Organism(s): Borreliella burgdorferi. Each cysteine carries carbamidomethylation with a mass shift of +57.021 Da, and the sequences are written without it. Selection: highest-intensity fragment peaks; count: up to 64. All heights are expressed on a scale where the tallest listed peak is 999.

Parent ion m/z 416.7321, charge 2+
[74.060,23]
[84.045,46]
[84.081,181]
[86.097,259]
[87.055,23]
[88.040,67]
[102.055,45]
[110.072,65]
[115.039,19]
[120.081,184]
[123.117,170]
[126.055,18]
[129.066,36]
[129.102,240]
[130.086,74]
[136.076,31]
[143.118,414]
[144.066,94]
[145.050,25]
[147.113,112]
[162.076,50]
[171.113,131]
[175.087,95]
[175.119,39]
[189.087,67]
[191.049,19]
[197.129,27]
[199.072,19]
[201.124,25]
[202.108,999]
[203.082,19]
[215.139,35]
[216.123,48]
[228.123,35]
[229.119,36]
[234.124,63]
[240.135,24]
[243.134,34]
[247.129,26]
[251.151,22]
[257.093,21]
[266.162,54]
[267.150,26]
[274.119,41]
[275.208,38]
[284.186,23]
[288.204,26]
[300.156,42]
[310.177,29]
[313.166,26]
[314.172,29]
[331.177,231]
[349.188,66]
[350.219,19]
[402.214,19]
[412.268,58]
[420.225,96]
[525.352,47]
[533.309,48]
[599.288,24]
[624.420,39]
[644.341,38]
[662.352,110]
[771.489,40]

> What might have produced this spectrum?
- AVEIAW(+15.99)K (confidence 0.99)

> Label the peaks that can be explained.
147.11 y1, 349.19 y2, 420.23 y3, 533.31 y4, 662.35 y5, 171.11 b2, 300.16 b3, 129.10 y1-H2O, 130.09 y1-NH3, 331.18 y2-H2O, 402.21 y3-H2O, 644.34 y5-H2O, 143.12 a2, 314.17 internal EIA, 84.05 E-H2O immonium, 84.08 K-NH3 immonium, 86.10 L/I immonium, 102.06 E immonium

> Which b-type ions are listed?
b2 and b3.

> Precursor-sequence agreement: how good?
Using the theoretical m/z of 416.7318, one obtains an error of +0.7 ppm.

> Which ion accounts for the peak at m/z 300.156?
m/z 300.156 = b3; the first 3 residues (AVE), charge 1+.

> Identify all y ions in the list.
y1, y2, y3, y4 and y5.